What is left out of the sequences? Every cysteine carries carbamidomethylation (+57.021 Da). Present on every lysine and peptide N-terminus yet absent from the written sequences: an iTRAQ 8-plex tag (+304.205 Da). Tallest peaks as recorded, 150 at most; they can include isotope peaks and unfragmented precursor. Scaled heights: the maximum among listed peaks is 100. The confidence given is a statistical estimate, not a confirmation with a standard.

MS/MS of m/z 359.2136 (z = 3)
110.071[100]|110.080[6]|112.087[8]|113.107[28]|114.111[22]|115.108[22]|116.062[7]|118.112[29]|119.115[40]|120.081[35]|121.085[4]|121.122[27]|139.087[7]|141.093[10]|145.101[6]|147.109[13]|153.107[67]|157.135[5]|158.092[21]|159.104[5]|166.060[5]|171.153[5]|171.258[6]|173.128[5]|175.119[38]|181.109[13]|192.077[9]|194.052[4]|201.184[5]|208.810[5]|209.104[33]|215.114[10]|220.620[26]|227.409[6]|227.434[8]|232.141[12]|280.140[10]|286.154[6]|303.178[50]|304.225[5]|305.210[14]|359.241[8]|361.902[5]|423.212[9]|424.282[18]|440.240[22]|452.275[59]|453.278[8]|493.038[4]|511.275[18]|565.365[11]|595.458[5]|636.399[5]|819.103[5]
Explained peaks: 175.119 = y1 +R | 232.141 = y2 +G | 303.178 = y3 +A | 440.240 = y4 +H | 220.620 = y4(2+) | 511.275 = y5 +A | 452.275 = b1 +F | 565.365 = b2 +L | 636.399 = b3 +A | 158.092 = y1-NH3 | 215.114 = y2-NH3 | 286.154 = y3-NH3 | 423.212 = y4-NH3 | 424.282 = a1 | 181.109 = internal-AH-CO | 209.104 = internal-AH | 280.140 = internal-AHA | 110.071 = immonium H | 112.087 = immonium R-NH3 | 113.107 = tag reporter | 114.111 = tag reporter | 115.108 = tag reporter | 118.112 = tag reporter | 119.115 = tag reporter | 121.122 = tag reporter | 453.278 = b1 13C
Peptide call: FLAHAGR
Assignment confidence: 0.99
Other possibilities: nothing close
Formula: C42[13C]7H78N15[15N]O11
Calculated mass: 1074.6241 Da
Intensity explained: 71%
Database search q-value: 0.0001
Neutral mass: 1074.619 Da
Stretches of unproven order: none

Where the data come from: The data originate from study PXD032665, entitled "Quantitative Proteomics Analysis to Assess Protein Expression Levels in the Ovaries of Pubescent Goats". This one is from Capra hircus. Sample details: strain: Anhui white goat; material: ovary; itraq mix: prepubertal and pubertal ovaries. Proteins were proteolysed with trypsin. Measured on Q Exactive HF.